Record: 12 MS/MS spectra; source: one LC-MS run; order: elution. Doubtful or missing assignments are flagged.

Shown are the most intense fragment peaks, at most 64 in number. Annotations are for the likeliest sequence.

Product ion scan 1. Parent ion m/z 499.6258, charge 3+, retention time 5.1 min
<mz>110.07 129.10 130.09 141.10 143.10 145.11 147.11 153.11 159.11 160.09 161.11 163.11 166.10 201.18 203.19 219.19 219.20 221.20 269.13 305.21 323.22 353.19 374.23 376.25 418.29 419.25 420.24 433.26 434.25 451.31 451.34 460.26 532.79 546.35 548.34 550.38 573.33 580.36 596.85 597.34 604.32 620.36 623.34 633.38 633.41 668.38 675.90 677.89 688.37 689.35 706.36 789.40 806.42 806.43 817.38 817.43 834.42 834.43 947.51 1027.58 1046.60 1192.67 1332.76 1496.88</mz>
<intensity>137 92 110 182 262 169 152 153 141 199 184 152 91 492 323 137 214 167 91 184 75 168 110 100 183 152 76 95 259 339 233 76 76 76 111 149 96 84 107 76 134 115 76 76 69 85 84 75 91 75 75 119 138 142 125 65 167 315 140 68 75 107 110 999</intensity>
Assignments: 451.31 (y_1 +K[iTRAQ8plex]), 550.38 (y_2 +V), 434.25 (b_1 +[iTRAQ8plex]-E), 353.19 (b_3^2 +RD), 834.43 (b_4 +E), 947.51 (b_5 +I), 1046.60 (y_6-17), 573.33 (b_2-17), 817.38 (b_4-17), 806.42 (a_4), 305.21 (whole tag)
Proposed peptide: [iTRAQ8plex]-ERDEIVK[iTRAQ8plex]
Chance of being right: 65%
Other possibilities: anything else (confidence 35%)
Observed mass: 1495.856 Da

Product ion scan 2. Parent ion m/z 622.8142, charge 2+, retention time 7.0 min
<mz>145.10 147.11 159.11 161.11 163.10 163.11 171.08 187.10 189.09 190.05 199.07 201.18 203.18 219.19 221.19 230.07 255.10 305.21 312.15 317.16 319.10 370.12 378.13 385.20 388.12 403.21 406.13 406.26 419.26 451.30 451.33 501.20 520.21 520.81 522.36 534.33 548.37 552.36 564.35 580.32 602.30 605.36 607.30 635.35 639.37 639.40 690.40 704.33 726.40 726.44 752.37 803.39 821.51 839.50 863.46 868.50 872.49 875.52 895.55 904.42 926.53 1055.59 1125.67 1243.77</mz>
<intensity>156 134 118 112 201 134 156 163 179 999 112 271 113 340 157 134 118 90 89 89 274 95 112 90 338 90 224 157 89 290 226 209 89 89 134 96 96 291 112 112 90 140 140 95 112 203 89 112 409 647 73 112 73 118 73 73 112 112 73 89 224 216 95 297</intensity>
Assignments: 552.36 (y_2 +TK[iTRAQ8plex]), 639.40 (y_3 +S), 726.44 (y_4 +S), 839.50 (y_5 +L), 926.53 (y_6 +S), 1055.59 (y_7 +E), 190.05 (b_1 +[Acetyl]-M[Oxidation]), 319.10 (b_2 +E), 406.13 (b_3 +S), 821.51 (y_5-18), 255.10 (b_2-64), 388.12 (b_3-18), 501.20 (b_4-18), 378.13 (a_3), 305.21 (whole tag)
Proposed peptide: [Acetyl]-M[Oxidation]ESLSSTK[iTRAQ8plex]
Chance of being right: 85%
Other possibilities: anything else (confidence 15%)
PTMs: acetylation on the N-terminus, oxidation on M1 and an iTRAQ 8-plex tag on K8
Precursor mass error: -10.8 ppm
Observed mass: 1243.614 Da

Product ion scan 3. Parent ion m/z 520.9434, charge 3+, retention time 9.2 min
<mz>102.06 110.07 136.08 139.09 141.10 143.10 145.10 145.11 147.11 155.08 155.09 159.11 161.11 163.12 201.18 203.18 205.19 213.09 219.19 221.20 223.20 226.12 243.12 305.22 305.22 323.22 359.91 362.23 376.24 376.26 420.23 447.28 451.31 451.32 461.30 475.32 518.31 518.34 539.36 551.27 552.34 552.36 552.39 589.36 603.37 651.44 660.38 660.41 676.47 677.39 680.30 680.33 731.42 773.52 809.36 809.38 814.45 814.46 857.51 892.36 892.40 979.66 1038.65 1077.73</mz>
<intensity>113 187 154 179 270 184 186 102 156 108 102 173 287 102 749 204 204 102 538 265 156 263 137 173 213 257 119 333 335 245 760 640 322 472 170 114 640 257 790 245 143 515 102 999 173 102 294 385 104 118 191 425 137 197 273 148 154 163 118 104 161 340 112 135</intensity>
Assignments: 451.32 (y_1 +K[iTRAQ8plex]), 552.36 (y_2 +T), 651.44 (y_3 +V), 420.23 (b_1 +[iTRAQ8plex]-D), 551.27 (b_2 +M), 680.33 (b_3 +E), 809.36 (b_4 +E), 892.40 (b_5-18), 102.06 (imm. E)
Proposed peptide: [iTRAQ8plex]-DMEETVTK[iTRAQ8plex]
Chance of being right: 95%
PTMs: an iTRAQ 8-plex tag on the N-terminus and an iTRAQ 8-plex tag on K8
Precursor mass error: -15.5 ppm
Observed mass: 1559.808 Da

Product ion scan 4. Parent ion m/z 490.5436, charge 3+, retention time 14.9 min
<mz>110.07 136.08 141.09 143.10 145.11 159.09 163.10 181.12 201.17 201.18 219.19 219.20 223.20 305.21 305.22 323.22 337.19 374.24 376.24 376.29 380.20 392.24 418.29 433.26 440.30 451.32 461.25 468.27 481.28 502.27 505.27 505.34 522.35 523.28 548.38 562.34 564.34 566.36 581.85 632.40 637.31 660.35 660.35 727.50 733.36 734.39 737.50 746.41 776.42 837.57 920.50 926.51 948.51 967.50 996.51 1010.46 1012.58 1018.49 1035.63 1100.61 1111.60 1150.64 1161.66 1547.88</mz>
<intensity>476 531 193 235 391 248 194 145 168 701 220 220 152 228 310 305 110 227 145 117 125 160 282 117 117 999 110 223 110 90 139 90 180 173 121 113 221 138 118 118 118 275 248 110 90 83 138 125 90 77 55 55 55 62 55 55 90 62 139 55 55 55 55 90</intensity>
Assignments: -
Proposed peptide: unassigned
Observed mass: 1468.609 Da

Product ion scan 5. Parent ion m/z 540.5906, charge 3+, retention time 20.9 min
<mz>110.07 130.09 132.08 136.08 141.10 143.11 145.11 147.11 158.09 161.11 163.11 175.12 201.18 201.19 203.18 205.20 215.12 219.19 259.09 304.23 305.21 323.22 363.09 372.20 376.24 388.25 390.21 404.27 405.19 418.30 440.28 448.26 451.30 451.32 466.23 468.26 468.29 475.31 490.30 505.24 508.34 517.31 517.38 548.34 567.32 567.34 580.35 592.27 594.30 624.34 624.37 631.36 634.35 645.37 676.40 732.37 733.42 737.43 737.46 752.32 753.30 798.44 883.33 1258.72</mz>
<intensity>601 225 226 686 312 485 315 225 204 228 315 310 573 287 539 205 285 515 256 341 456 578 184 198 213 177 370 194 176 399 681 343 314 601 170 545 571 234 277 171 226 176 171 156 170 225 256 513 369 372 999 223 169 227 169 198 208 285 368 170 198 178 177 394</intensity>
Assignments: 175.12 (y_1 +R), 390.21 (y_3 +QS), 505.24 (y_4 +D), 592.27 (y_5 +S), 883.33 (y_7 +MC[Carbamidomethyl]), 567.34 (b_2 +[iTRAQ8plex]-YV), 624.37 (b_3 +G), 372.20 (y_3-18), 440.28 (a_1), 136.08 (imm. Y)
Proposed peptide: [iTRAQ8plex]-YVGLMC[Carbamidomethyl]SDQSR
Chance of being right: 95%
PTMs: an iTRAQ 8-plex tag on the N-terminus and carbamidomethylation on C6
Precursor mass error: -15.4 ppm
Observed mass: 1618.750 Da

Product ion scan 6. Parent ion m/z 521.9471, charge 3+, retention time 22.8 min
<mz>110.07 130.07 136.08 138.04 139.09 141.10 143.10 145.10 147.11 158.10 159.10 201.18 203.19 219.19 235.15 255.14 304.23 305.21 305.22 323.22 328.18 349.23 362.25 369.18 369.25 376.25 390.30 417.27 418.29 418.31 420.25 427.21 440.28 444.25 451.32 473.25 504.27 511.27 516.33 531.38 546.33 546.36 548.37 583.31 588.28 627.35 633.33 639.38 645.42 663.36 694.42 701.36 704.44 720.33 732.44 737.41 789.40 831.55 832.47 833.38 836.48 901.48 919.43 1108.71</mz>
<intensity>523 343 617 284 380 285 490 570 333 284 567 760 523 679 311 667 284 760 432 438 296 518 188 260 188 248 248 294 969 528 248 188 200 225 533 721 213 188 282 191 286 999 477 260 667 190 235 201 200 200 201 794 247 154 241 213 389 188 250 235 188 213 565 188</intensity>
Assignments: 473.25 (y_4), 588.28 (y_5 +D), 701.36 (y_6 +I), 919.43 (y_8 +SM), 546.36 (b_2 +[iTRAQ8plex]-LQ), 645.42 (b_3 +V), 732.44 (b_4 +S), 158.10 (y_1-17), 255.14 (y_2-17), 369.18 (y_3-17), 390.30 (a_1), 305.21 (whole tag)
Proposed peptide: [iTRAQ8plex]-LQVSMIDSNPR
Chance of being right: 85%
Other possibilities: anything else (confidence 15%)
PTMs: an iTRAQ 8-plex tag on the N-terminus
Precursor mass error: -12.7 ppm
Observed mass: 1562.819 Da

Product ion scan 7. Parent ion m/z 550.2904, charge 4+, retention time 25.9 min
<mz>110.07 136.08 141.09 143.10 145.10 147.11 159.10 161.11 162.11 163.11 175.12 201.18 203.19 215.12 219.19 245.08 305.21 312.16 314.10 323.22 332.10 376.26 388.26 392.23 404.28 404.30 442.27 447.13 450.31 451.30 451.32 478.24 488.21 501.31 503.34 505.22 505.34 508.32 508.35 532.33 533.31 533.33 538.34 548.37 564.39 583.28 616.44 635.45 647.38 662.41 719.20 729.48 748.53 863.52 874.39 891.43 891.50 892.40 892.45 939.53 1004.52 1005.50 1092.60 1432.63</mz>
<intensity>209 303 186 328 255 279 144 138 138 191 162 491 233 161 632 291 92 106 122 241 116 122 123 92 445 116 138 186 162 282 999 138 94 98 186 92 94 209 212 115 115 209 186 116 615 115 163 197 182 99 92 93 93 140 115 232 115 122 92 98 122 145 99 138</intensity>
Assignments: 451.32 (y_1 +K[iTRAQ8plex]), 564.39 (y_2 +L), 635.45 (y_3 +A), 748.53 (y_4 +L), 404.28 (b_1 +[iTRAQ8plex]-V), 533.33 (b_2 +E), 647.38 (b_3 +N), 891.43 (b_5 +ED), 1004.52 (b_6 +L), 1432.63 (b_10-18), 447.13 (int SDED)
Proposed peptide: [iTRAQ8plex]-VENEDLSDEDLALK[iTRAQ8plex]
Chance of being right: 99%
PTMs: an iTRAQ 8-plex tag on the N-terminus and an iTRAQ 8-plex tag on K14
Precursor mass error: -11.4 ppm
Protein match: 26S proteasome non-ATPase regulatory subunit 2 homolog (Ahy_A03g015199, A0A445E060)
Protein's organism: Arachis hypogaea
Observed mass: 2197.132 Da

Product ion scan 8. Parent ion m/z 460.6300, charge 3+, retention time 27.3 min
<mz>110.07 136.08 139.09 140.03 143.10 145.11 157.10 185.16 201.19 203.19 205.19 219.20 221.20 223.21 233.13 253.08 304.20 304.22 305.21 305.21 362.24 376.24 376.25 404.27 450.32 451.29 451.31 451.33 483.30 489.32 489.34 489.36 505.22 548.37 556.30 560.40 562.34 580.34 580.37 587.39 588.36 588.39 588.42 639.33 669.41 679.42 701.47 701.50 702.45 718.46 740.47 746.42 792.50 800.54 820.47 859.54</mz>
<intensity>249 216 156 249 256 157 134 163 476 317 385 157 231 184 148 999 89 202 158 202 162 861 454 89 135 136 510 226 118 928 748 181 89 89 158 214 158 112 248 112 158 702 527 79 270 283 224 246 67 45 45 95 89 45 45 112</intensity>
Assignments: 451.31 (y_1 +K[iTRAQ8plex]), 580.37 (y_2 +E), 679.42 (y_3 +V), 792.50 (y_4 +L), 362.24 (b_1 +[iTRAQ8plex]-G), 588.39 (b_3 +LL), 701.50 (b_4 +L), 800.54 (b_5 +V), 562.34 (y_2-18), 560.40 (a_3), 305.21 (whole tag)
Proposed peptide: [iTRAQ8plex]-GLLLVEK[iTRAQ8plex]
Chance of being right: 75%
Other possibilities: anything else (confidence 25%)
Observed mass: 1378.868 Da

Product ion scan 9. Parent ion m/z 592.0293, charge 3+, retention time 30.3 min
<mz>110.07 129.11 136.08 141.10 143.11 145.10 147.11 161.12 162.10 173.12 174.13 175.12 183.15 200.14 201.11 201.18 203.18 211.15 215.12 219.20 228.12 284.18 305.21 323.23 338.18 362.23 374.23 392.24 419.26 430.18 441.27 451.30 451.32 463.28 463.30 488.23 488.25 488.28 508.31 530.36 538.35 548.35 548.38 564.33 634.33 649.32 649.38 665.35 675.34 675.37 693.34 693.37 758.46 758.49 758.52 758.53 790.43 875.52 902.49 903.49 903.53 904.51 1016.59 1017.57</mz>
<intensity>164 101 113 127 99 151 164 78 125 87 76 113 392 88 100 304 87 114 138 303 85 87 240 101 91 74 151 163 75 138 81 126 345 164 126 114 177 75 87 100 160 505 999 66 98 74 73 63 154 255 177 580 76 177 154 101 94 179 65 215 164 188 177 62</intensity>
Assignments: 451.32 (y_1 +K[iTRAQ8plex]), 548.38 (y_2 +P), 758.52 (y_4 +PL), 392.24 (b_1 +[iTRAQ8plex]-S), 463.28 (b_2 +A), 693.37 (b_4 +ET), 790.43 (b_5 +P), 903.53 (b_6 +L), 1016.59 (b_7 +L), 530.36 (y_2-18), 675.37 (b_4-18), 564.33 (a_3), 875.52 (a_6), 305.21 (whole tag)
Proposed peptide: [iTRAQ8plex]-SAETPLLPLPK[iTRAQ8plex]
Chance of being right: 95%
PTMs: an iTRAQ 8-plex tag on the N-terminus and an iTRAQ 8-plex tag on K11
Precursor mass error: -11.3 ppm
Protein match: beta-glucosidase (Ahy_B07g088346, A0A444YE88)
Protein's organism: Arachis hypogaea
Observed mass: 1773.066 Da

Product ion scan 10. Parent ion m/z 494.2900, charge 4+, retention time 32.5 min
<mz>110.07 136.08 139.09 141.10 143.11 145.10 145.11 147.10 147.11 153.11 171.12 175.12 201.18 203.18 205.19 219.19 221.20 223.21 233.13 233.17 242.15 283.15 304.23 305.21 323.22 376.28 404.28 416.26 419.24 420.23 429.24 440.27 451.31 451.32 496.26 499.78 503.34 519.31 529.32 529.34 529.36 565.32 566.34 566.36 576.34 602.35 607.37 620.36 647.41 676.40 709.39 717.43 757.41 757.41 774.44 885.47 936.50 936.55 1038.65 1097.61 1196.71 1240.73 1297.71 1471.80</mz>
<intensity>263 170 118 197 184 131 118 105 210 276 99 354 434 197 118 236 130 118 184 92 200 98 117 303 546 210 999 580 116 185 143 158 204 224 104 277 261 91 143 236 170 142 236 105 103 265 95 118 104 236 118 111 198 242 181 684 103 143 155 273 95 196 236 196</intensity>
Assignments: 451.32 (y_1 +K[iTRAQ8plex]), 566.34 (y_2 +D), 420.23 (b_1 +[iTRAQ8plex]-D), 519.31 (b_2 +V), 620.36 (b_3 +T), 757.41 (b_4 +H), 885.47 (b_5 +Q), 499.78 (b_6^2 +L), 1097.61 (b_7 +V), 1196.71 (b_8 +V), 647.41 (y_3-18), 602.35 (b_3-18), 110.07 (imm. H)
Proposed peptide: [iTRAQ8plex]-DVTHQLVVLVDK[iTRAQ8plex]
Chance of being right: 95%
PTMs: an iTRAQ 8-plex tag on the N-terminus and an iTRAQ 8-plex tag on K12
Precursor mass error: -23.4 ppm
Observed mass: 1973.131 Da

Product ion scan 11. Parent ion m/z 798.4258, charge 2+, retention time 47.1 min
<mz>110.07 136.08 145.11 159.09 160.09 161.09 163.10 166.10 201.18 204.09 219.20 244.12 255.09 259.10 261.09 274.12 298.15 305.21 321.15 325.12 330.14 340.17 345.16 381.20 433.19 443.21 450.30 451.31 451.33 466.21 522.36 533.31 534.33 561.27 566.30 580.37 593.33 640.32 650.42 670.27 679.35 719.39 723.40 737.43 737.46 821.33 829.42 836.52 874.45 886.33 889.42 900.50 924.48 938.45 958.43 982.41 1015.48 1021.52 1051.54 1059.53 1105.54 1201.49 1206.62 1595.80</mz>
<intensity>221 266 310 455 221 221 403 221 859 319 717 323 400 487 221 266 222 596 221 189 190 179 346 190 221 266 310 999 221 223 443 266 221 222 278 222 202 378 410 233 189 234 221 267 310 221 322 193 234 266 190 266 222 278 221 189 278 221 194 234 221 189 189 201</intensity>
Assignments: -
Proposed peptide: no confident match
Observed mass: 1594.837 Da

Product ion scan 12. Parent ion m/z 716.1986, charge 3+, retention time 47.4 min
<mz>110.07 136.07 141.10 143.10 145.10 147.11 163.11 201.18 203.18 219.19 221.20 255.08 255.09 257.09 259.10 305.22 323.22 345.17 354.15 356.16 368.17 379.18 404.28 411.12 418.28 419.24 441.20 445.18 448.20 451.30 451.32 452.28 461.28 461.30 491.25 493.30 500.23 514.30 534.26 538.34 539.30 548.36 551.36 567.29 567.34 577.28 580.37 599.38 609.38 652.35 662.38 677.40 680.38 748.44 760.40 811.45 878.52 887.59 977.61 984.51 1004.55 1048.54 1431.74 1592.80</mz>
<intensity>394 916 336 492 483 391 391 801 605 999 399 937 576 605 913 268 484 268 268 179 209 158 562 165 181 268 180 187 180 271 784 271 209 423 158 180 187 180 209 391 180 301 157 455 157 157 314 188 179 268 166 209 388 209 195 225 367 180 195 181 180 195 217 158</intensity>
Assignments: -
Proposed peptide: no confident match
Observed mass: 2145.574 Da

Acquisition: Organism(s): Arachis hypogaea. Conditions of this sample: run type: fraction series; material: shell; extract: high-pH reversed-phase peptide fraction; itraq channels: mixed treatment conditions. Proteins were digested with trypsin. Mass spectrometer: TripleTOF 5600.